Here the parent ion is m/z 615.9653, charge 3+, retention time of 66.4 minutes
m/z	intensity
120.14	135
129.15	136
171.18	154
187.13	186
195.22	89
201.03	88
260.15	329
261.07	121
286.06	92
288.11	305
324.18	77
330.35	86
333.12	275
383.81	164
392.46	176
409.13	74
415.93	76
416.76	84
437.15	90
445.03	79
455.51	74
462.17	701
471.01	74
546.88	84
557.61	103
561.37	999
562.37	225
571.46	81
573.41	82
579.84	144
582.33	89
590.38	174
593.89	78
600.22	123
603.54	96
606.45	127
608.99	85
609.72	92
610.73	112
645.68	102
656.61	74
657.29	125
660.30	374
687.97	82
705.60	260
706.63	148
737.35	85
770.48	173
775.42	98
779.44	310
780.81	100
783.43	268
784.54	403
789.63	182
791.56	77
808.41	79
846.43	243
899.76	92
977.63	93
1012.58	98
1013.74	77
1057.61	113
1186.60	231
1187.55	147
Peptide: GDILGHEFMGEVVETGR
ID confidence: 98%
Other contenders: none
Formula: C79H124N22O27S | Mass error: +0.7 ppm | Explained intensity: 38% | Bonds covered: 8 of 16 | Observed mass: 1844.874 Da | Order taken from the database: G1-I3, L4-F8, T15-R17
Peak identities: {"561.37": "y5", "462.17": "y4", "660.30": "y6", "333.12": "y3", "846.43": "y8", "1186.60": "b11", "562.37": "y5 iso1", "789.63": "y7", "1187.55": "b11 iso1", "120.14": "Imm-F", "1057.61": "b10", "780.81": "y14(2+)", "977.63": "y9", "286.06": "b3", "593.89": "b11(2+)"}

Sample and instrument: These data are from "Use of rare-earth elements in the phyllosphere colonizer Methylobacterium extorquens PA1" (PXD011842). The analysed material came from Methylorubrum extorquens PA1. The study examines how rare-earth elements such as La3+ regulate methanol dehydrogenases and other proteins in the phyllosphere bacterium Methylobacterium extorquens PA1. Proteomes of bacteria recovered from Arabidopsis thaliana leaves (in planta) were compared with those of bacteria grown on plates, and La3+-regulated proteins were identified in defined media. Experimental condition: strain: PA1; material: bacterial cells; setting: in planta (Arabidopsis thaliana phyllosphere). For digestion, trypsin was used. The peptide ions were fragmented by HCD; the mass spectrometer was Orbitrap Fusion. Fragment tolerance: 0.5 m/z.